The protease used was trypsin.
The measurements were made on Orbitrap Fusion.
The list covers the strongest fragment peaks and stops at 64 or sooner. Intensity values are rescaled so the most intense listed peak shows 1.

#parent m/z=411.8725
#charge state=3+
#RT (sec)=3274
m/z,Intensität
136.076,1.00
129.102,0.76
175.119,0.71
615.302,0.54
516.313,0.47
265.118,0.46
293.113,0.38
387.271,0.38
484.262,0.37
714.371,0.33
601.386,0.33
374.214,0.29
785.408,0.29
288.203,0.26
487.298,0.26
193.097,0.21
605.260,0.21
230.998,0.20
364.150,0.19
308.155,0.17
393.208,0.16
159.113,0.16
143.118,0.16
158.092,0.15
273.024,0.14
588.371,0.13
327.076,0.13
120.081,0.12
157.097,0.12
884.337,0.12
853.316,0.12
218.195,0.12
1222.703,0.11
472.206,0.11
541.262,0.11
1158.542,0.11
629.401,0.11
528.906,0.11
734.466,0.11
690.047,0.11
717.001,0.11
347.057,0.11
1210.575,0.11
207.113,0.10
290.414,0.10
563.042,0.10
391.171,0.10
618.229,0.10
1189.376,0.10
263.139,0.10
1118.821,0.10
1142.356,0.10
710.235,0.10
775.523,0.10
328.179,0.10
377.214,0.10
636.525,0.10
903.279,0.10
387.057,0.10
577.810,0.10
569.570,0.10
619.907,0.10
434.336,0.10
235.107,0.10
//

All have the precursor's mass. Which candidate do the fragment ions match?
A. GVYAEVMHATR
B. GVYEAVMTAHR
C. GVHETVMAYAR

Option B: GVYEAVMTAHR. Count of matched b and y ions: 6 for A, 8 for B and 2 for C.

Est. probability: 99%
Fragment ions: 136.08: immonium Y | 129.10: a2 | 175.12: y1 | 615.30: y5 | 484.26: y4 | 714.37: y6 | 785.41: y7 | 364.15: int(YEA) | 308.16: y5^2+ | 393.21: y7^2+ | 158.09: y1-NH3 | 157.10: b2
Likely interfering peptide: M(ox)KEAELEVLR, 3+, precursor 411.89. Ions: 288.20: y2 | 387.27: y3 | 516.31: y4 | 605.26: b5 | 629.40: y5